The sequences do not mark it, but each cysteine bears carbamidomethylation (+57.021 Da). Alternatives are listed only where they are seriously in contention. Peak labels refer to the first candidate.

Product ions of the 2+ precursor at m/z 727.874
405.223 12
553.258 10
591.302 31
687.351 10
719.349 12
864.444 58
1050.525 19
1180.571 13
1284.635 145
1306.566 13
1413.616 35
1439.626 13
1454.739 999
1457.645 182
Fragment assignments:
553.258	y4+
864.444	y6+
1050.525	y7+
1284.635	y9+
405.223	b4+
591.302	b5+
1180.571	b9+
1454.739	prec+
Suggested sequence: GLPHWPK[+86.0368]YDQK, probable
Chemical formula: C69H99N17O18; Calculated monoisotopic mass: 1453.7354 Da; Cleavages seen: 5 of 10; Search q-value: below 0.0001; Protein: Carboxylesterase 1F (Ces1f, Q91WU0); Protein positions: 511-521; Taxon: Mus musculus; Neutral mass: 1453.733 Da

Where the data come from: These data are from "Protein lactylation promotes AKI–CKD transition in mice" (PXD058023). Sample from Mus musculus. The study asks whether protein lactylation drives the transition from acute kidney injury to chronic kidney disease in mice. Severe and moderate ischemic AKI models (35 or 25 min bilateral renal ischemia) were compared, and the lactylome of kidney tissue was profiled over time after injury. Sample details: material: kidney. The sample was digested using trypsin. Data were collected on timsTOF Pro. Multiply charged fragments may be listed at their singly charged m/z, since the data were charge-deconvoluted.